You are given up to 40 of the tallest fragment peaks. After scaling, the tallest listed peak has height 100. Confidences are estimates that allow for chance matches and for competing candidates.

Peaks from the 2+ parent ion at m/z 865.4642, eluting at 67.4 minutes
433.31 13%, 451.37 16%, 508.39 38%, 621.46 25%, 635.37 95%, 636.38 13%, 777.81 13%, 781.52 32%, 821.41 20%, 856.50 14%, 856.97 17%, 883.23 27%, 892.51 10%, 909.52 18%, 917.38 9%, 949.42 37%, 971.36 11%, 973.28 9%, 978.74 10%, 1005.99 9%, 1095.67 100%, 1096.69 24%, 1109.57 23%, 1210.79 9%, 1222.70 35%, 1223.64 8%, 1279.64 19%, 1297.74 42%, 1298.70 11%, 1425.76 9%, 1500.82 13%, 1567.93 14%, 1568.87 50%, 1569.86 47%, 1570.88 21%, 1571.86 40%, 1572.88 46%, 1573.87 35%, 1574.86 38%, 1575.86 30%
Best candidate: [TMTpro]-QSDWQC[Carbamidomethyl]LGK[TMTpro]
Certainty: 99%
Lower-ranked matches: none close
Mods: a TMTpro tag on the N-terminus, carbamidomethylation on C6 and a TMTpro tag on K9
Formula: C63[13C]14H122N16[15N]4O22S
Calculated mass: 1728.9114 Da
Bonds covered: 8 of 8
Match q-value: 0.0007
Precursor neutral mass: 1728.914 Da
Termini: one end was not made by the enzyme
Fragment ions:
433.31 13% b1, 451.37 16% y1, 508.39 38% y2, 621.46 25% y3, 635.37 95% b3, 636.38 13% b3 isotope, 777.81 13% unknown, 781.52 32% y4, 821.41 20% b4, 856.50 14% parent-H2O(2+), 856.97 17% unknown, 883.23 27% unknown, 892.51 10% y5-NH3, 909.52 18% y5, 917.38 9% unknown, 949.42 37% b5, 971.36 11% unknown, 973.28 9% unknown, 978.74 10% unknown, 1005.99 9% unknown, 1095.67 100% y6, 1096.69 24% y6 isotope, 1109.57 23% b6, 1210.79 9% y7, 1222.70 35% b7, 1223.64 8% b7 isotope, 1279.64 19% b8, 1297.74 42% y8, 1298.70 11% y8 isotope, 1425.76 9% unknown, 1500.82 13% unknown, 1567.93 14% unknown, 1568.87 50% unknown, 1569.86 47% unknown, 1570.88 21% unknown, 1571.86 40% unknown, 1572.88 46% unknown, 1573.87 35% unknown, 1574.86 38% unknown, 1575.86 30% unknown

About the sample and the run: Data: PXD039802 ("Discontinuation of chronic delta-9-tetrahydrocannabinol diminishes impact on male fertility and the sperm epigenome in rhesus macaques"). Species of origin: Macaca mulatta. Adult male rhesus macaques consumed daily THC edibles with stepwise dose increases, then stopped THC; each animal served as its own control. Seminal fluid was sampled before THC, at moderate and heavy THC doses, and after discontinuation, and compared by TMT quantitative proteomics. Recorded for this sample: run type: fraction series; material: seminal fluid; mixed conditions: pre-THC, moderate THC, heavy THC and post-discontinuation samples plus pooled reference. Proteins were cut into peptides with trypsin. Source instrument: Orbitrap Fusion. MS2 resolution: low (0.5 m/z tolerance).